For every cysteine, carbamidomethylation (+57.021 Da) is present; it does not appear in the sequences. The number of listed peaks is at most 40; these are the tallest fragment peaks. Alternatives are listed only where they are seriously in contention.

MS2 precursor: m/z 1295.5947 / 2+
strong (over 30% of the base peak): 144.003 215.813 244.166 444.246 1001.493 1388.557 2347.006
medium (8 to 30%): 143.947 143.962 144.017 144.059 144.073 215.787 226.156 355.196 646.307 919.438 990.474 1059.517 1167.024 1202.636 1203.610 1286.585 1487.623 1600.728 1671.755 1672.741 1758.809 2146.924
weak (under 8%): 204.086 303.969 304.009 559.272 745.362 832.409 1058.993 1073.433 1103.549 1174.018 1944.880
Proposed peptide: GAESEDARQEEADVLASSVSDAEPK, confident, 99%
Chemical formula: C104H168N30O47; Explained intensity: 71%; Cleavages seen: 14 of 24; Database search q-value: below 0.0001; Source protein: Craniofacial development protein 2 (CFDP2, O02751); Species: Bos taurus; Neutral mass: 2589.175 Da; Order not shown by the fragments: G1-E3, S4-E5, A7-E10, E11-D13, A22-E23, P24-K25
Peak assignments: 226.156: y2-H2O, 244.166: y2, 355.196: y3-H2O, 444.246: y4, 559.272: y5, 646.307: y6, 745.362: y7, 832.409: y8, 919.438: y9, 990.474: y10, 1001.493: y19^2, 1058.993: y20^2, 1073.433: b10, 1103.549: y11, 1167.024: y22^2, 1174.018: b23^2, 1202.636: y12, 1286.585: parent-H2O^2, 1388.557: b13, 1487.623: b14, 1600.728: b15, 1671.755: b16, 1758.809: b17, 1944.880: b19, 2146.924: b21, 2347.006: b23

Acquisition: The sample was obtained from Bos taurus. Sample conditions: material: testes parenchyma. Proteolysis: trypsin. Instrument used: Q Exactive. Fragmentation used: HCD.